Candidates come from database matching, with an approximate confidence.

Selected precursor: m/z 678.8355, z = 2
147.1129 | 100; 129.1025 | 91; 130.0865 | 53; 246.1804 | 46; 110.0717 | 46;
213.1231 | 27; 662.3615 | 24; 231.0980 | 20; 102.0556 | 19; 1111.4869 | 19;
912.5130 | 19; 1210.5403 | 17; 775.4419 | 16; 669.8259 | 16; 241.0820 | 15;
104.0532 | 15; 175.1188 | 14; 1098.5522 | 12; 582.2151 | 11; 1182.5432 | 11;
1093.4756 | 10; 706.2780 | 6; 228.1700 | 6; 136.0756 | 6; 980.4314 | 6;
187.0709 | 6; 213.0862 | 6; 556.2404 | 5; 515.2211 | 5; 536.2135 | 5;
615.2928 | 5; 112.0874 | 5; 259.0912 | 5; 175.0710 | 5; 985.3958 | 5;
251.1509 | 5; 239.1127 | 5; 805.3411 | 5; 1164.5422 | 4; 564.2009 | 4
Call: EEGEHIREMVK [firm]
Elemental formula: C56H93N17O20S
Calculated monoisotopic mass: 1355.6503 Da
Error: +4.5 ppm
Bond coverage: 7 of 10
From protein: Nuclear pore complex protein Nup88 (NUP88, Q99567)
Protein positions: 720-730
Organism: Homo sapiens
Order taken from the database: G3-E4, R7-E8
Assignments:
102.0556 → a1
104.0532 → imm. M
110.0717 → imm. H
112.0874 → imm. R-NH3
129.1025 → y1-H2O
130.0865 → y1-NH3
147.1129 → y1
187.0709 → internal EG
228.1700 → y2-H2O
231.0980 → a2
241.0820 → b2-H2O
246.1804 → y2
251.1509 → internal HI
259.0912 → b2
556.2404 → b9^2+
564.2009 → b5-H2O
582.2151 → b5
662.3615 → y5
669.8259 → parent-H2O^2+
775.4419 → y6
912.5130 → y7
980.4314 → b8
1093.4756 → b9-H2O
1098.5522 → y9
1111.4869 → b9
1182.5432 → a10
1210.5403 → b10

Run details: In terms of species, the sample is from Homo sapiens. Sample details: material: cell line; strain: OVCAR5. Enzyme used for proteolysis: trypsin. Note that fragmentation was by HCD.